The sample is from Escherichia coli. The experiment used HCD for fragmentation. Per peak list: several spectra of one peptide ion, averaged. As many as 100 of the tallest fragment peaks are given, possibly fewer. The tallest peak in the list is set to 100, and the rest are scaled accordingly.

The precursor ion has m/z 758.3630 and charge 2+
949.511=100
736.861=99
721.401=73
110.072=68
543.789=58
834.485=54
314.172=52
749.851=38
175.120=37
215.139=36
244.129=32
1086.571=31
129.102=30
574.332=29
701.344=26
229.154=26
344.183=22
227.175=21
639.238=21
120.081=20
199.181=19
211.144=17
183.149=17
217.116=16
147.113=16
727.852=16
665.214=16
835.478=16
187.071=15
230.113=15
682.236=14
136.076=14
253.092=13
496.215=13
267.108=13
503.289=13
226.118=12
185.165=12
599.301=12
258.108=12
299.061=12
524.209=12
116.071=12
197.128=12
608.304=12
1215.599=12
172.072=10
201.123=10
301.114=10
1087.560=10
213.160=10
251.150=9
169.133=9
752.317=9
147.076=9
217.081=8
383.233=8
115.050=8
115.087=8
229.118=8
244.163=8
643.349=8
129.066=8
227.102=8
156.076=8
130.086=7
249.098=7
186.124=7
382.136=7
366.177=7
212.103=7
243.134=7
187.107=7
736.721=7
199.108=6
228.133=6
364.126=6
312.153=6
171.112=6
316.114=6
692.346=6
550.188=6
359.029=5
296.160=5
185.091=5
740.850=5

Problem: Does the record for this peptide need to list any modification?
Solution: Yes, namely carbamylation on the N-terminus.

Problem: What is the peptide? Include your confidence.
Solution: [Carbamyl]-AGEEHDIFANTLR 99%

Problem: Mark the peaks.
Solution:
175.120 → y1
503.289 → y4
574.332 → y5
721.401 → y6
834.485 → y7
949.511 → y8
1086.571 → y9
543.789 → y9^2
1215.599 → y10
608.304 → y10^2
701.344 → y12^2
115.050 → b1
172.072 → b2
301.114 → b3
682.236 → b6
599.301 → y10-H2O^2
749.851 → precursor-NH3^2
187.071 → GE internal
197.128 → TL-H2O internal
201.123 → DI-CO internal
215.139 → TL internal
229.118 → DI internal
249.098 → EH-H2O internal
253.092 → HD internal
267.108 → EH internal
316.114 → GEE internal
364.126 → EHD-H2O internal
366.177 → HDI internal
382.136 → EHD internal
110.072 → immonium H
120.081 → immonium F
835.478 → y7 isotope
1087.560 → y9 isotope